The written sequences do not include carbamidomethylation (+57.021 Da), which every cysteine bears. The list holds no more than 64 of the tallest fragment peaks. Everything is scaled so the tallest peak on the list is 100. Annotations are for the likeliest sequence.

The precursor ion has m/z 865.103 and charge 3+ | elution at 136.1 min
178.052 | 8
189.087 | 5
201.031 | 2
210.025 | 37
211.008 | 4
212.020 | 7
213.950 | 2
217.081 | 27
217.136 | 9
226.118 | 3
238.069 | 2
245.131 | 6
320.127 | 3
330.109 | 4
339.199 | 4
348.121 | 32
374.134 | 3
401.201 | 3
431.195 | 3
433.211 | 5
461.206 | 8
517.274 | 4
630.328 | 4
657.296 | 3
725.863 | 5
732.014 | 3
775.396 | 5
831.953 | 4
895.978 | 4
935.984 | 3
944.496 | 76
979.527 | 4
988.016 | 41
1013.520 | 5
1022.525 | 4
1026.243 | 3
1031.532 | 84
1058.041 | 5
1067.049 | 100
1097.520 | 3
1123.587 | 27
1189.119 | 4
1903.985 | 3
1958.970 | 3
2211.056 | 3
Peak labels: 517.274 is y5; 725.863 is y13^2; 775.396 is y14^2 +V; 831.953 is y15^2 +L; 895.978 is y16^2 +Q; 944.496 is y17^2 +P; 988.016 is y18^2 +S; 1031.532 is y19^2 +S; 1067.049 is y20^2 +A; 1123.587 is y21^2 +L; 1189.119 is y22^2 +M; 217.081 is b2 +TD; 348.121 is b3 +M; 461.206 is b4 +L; 935.984 is y17-NH3^2; 1022.525 is y19-H2O^2; 1058.041 is y20-H2O^2; 330.109 is b3-H2O; 189.087 is a2; 320.127 is a3; 433.211 is a4; 217.136 is internal-ML-CO; 226.118 is internal-PQ; 245.131 is internal-ML; 339.199 is internal-PQL; 431.195 is internal-DMLA
Matches:
1. TDMLASSPQLVTAVFRETEAAAER (prob. 90%)
Modifications: none
Calculated mass: 2592.2854 Da
Share of listed intensity explained: 82%
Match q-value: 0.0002
Measured neutral mass: 2592.287 Da
Order taken from the database: T1-D2, T12-E19, A20-R24

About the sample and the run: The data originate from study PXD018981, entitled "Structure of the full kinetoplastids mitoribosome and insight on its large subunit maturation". Organisms in this study: Leishmania tarentolae and Trypanosoma cruzi cruzi. The proteins were cleaved with trypsin. What were the spectra measured on? Q Exactive.